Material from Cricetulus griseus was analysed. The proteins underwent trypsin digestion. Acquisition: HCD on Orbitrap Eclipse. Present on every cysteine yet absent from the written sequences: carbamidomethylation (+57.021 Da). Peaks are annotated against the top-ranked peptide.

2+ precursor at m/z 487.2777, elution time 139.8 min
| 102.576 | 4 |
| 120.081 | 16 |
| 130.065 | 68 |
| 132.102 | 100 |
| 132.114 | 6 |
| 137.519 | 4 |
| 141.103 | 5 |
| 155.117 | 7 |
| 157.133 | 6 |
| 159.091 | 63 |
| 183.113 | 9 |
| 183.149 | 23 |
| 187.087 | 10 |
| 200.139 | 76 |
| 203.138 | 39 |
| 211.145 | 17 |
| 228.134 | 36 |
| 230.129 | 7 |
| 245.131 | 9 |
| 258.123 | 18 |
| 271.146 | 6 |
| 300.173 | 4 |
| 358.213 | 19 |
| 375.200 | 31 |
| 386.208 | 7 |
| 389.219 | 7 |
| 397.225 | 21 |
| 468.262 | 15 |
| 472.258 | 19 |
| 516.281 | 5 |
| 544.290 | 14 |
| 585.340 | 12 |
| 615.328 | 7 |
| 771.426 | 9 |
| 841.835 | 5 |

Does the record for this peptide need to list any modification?
No, none to report.

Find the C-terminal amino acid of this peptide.
Leucine or isoleucine, L/I.

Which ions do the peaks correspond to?
* 132.102 = y(1)
* 203.138 = y(2)
* 389.219 = y(3)
* 228.134 = b(2)
* 375.200 = b(3)
* 472.258 = b(4)
* 585.340 = b(5)
* 771.426 = b(6)
* 200.139 = a(2)
* 183.149 = int. PI-28
* 211.145 = int. PI
* 230.129 = int. WA-28
* 245.131 = int. FP
* 258.123 = int. WA
* 358.213 = int. IFP
* 397.225 = int. PIW
* 468.262 = int. PIWA
* 544.290 = int. FPIW
* 120.081 = imm F
* 159.091 = imm W

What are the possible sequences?
NIFPIWAL
Estimated probability: 0.99
Next best: none